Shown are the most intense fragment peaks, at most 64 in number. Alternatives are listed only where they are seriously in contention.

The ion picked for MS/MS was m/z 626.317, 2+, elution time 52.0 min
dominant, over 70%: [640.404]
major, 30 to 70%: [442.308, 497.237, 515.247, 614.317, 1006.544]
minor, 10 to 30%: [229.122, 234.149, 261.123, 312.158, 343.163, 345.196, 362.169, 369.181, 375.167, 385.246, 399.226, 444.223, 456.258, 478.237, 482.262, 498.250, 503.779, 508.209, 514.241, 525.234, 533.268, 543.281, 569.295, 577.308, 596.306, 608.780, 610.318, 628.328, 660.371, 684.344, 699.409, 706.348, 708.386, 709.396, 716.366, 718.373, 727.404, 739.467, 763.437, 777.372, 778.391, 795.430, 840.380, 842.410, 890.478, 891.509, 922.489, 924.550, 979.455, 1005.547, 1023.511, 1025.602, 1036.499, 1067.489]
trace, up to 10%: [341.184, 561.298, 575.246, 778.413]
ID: IADISQVYTQN
Est. probability: 99%
Could also be: -
Calculated mass: 1250.6143 Da | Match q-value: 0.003 | Protein: Proteasome subunit alpha type-6 (PSMA6, P60900) | Residues: 118-128 | Observed mass: 1250.619 Da | Termini: one end was not made by the enzyme
Labelled peaks: 261.123 (y2), 362.169 (y3), 482.262 (b5-18), 508.209 (y4-17), 525.234 (y4), 610.318 (b6-18), 628.328 (b6), 699.409 (a7), 709.396 (b7-18), 727.404 (b7), 890.478 (b8), 1067.489 (y9)

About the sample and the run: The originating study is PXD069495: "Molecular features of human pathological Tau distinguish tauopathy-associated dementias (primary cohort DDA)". Sampled organism(s): Homo sapiens. Proteins were digested with trypsin. Acquired on timsTOF Pro.